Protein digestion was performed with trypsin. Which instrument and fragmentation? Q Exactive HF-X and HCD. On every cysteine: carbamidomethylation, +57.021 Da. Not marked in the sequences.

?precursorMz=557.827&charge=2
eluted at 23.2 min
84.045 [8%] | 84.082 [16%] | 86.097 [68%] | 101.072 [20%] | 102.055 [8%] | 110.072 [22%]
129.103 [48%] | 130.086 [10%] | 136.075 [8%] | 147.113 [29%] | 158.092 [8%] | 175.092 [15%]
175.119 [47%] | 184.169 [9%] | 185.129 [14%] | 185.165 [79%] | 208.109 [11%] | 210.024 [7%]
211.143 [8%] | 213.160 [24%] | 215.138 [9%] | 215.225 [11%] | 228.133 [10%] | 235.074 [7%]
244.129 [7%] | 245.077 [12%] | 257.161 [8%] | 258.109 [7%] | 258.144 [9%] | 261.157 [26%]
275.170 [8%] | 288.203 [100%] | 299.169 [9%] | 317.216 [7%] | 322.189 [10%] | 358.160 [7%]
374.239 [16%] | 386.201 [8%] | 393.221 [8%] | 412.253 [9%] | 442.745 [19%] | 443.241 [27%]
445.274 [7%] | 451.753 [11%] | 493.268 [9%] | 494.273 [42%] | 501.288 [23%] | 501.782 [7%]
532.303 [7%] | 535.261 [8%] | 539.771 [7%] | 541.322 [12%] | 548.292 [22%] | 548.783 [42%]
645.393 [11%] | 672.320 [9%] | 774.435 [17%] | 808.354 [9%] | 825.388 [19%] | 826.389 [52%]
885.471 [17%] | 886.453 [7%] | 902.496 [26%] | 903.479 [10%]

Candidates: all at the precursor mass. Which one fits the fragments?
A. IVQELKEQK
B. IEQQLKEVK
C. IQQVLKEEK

Answer: A

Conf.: 0.99
Ions assigned: 84.045 immonium E-H2O; 84.082 immonium K-NH3; 86.097 immonium L/I; 101.072 immonium Q; 102.055 immonium E; 129.103 y1-H2O; 130.086 y1-NH3; 147.113 y1; 185.165 a2; 213.160 b2; 257.161 y2-H2O; 258.144 y2-NH3; 275.170 y2; 386.201 y3-H2O; 442.745 y7-H2O^2; 443.241 y7-NH3^2; 451.753 y7^2; 501.288 y8^2; 532.303 y4; 645.393 y5; 774.435 y6; 885.471 y7-NH3; 902.496 y7